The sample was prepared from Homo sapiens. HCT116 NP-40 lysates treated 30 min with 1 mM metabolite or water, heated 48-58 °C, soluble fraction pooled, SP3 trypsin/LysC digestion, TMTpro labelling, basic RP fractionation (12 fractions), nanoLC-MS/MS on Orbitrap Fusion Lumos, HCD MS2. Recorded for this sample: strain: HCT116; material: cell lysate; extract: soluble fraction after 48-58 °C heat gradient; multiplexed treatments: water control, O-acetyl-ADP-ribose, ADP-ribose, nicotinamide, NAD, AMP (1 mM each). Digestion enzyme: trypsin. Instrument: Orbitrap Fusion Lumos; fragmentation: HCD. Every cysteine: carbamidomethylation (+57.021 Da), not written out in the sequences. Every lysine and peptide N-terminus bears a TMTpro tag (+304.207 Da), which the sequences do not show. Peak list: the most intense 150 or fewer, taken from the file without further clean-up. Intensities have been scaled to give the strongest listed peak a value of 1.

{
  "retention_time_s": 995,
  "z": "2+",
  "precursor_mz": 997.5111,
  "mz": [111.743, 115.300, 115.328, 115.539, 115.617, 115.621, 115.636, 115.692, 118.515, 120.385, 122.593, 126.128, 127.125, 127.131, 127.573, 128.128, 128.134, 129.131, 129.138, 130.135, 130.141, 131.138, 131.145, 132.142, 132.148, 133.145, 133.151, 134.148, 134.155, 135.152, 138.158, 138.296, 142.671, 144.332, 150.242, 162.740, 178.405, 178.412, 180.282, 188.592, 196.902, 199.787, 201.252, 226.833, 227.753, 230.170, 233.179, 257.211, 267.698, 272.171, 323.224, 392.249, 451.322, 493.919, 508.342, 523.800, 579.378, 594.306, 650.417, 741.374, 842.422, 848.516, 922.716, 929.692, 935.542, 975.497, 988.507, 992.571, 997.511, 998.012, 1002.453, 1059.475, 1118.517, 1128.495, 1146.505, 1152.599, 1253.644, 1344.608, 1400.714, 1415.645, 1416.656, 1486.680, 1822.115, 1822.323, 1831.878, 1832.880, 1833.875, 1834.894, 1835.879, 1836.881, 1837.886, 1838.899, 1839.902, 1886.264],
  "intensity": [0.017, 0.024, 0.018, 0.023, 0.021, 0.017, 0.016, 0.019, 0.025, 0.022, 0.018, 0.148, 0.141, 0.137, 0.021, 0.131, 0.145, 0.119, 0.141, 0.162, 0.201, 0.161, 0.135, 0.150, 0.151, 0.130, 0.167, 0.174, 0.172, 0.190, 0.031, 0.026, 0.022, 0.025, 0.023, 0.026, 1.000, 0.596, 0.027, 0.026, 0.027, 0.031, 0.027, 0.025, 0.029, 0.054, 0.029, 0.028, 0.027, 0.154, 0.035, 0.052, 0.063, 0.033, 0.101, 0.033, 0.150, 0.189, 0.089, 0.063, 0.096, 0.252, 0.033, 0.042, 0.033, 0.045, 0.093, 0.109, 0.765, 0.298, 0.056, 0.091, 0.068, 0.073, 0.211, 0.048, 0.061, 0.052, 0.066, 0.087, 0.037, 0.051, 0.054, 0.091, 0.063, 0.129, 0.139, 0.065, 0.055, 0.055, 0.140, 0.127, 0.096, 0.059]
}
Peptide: SSDFTCGSPTAAGK (0.99)
Modified residues: only the fixed ones
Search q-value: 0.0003
Organism: Homo sapiens
Measured neutral mass: 1993.008 Da
Specificity: one end was not made by the enzyme
Order not shown by the fragments: S2-D3, P9-T10
Fragment assignments: {"997.511": "prec++", "998.012": "prec++ M+1", "848.516": "y6", "1146.505": "b8", "130.141": "reporter ion", "135.152": "reporter ion", "594.306": "b3", "134.148": "reporter ion", "134.155": "reporter ion", "133.151": "reporter ion", "130.135": "reporter ion", "131.138": "reporter ion", "132.148": "reporter ion", "579.378": "y3", "132.142": "reporter ion", "126.128": "reporter ion", "128.134": "reporter ion", "127.125": "reporter ion", "129.138": "reporter ion", "127.131": "reporter ion", "131.145": "reporter ion", "128.128": "reporter ion", "133.145": "reporter ion", "129.131": "reporter ion", "992.571": "y8", "508.342": "y2", "842.422": "b5", "988.507": "prec-H2O++", "1059.475": "b7", "650.417": "y4", "1415.645": "b11", "1128.495": "b8-H2O", "1118.517": "a8", "1400.714": "y11", "451.322": "y1", "741.374": "b4", "1253.644": "y10", "1002.453": "b6", "392.249": "b1", "1344.608": "b10", "1486.680": "b12", "1152.599": "y9", "1416.656": "b11 M+1", "935.542": "y7"}